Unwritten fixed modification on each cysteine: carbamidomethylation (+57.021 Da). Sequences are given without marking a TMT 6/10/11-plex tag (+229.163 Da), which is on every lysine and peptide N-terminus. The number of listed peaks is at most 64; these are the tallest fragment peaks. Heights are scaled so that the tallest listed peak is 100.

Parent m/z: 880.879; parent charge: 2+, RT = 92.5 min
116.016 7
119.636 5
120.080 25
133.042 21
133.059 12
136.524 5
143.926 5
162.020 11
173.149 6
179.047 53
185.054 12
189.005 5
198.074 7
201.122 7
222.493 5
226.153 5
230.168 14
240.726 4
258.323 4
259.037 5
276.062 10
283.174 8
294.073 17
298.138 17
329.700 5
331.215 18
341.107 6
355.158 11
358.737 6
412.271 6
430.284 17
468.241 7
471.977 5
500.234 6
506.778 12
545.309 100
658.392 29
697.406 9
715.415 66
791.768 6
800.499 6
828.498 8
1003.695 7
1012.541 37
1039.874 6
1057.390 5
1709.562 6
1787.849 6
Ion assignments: y1 +C (179.047); y2 +D (294.073); b1 +T (331.215); b2 +V (430.284); b3 +D (545.309); b4 +L (658.392); b5 +G (715.415); b6 +I (828.498); y2-H2O (276.062); b2-H2O (412.271); b5-H2O (697.406); b8-H3PO4 (1012.541); a6 (800.499); Imm-C(cam) (133.042); whole tag (230.168)
Candidate sequences: {"TVDLGIS(+79.97)DLEDDC": "99%"}
PTMs: phosphorylation on S7 | Matched intensity: 62% | Protein match: ATP-dependent RNA helicase DDX55 (DDX55, Q8NHQ9)

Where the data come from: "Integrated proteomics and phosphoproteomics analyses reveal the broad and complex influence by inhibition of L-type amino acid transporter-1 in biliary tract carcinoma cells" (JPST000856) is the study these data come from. Sample: Homo sapiens. Experimental condition: strain: HuCCT1; material: biliary tract cancer cells; extract: IMAC phosphopeptide enrichment. Protein digestion was performed with trypsin. The spectra were recorded on Q Exactive.